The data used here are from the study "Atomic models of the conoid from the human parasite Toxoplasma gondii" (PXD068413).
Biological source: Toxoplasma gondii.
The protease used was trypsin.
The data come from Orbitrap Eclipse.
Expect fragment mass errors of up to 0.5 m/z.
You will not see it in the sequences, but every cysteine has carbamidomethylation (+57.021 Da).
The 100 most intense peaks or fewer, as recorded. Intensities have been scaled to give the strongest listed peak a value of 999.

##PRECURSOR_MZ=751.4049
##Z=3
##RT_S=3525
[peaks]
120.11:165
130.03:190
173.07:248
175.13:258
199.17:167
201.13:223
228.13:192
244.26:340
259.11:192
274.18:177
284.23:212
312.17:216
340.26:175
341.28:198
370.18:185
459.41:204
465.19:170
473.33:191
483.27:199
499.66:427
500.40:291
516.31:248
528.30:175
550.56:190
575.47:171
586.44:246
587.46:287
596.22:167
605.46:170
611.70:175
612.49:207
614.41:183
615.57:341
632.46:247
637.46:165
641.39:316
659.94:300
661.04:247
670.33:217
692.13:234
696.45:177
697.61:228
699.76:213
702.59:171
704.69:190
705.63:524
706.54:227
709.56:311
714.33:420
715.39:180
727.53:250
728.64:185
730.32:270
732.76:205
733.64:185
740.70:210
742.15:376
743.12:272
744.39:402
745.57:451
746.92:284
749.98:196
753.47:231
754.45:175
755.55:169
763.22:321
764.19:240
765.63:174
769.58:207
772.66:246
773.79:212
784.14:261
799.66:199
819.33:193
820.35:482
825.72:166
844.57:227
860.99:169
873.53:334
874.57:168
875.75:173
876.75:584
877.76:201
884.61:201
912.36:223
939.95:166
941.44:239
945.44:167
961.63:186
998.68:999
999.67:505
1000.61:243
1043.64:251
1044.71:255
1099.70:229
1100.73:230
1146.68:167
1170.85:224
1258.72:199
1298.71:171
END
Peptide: GGSEGLLLVQQATPENAAAAAKR
Confidence in the match: confident
Could also be: none
Mods: none
Precursor error: +0.4 ppm
Matched intensity: 29%
Order not shown by the fragments: G1-E4, G5-L6, P14-E15, N16-A17, A21-K22
Matched peaks: y1 at 175.13, b5-H2O at 370.18, b6-H2O at 483.27, y5 at 516.31, y11++ at 550.56, y6 at 587.46, b7 at 614.41, b8-H2O at 709.56, y14++ at 714.33, b8 at 727.53, parent-H2O+++ at 745.57, y15++ at 763.22, y8 at 772.66, y16++ at 820.35, y17++ at 876.75, b20++ at 939.95, y19++ at 961.63, y10 at 998.68, y10 isotope at 999.67, y11 at 1099.70, y12 at 1170.85, y13 at 1298.71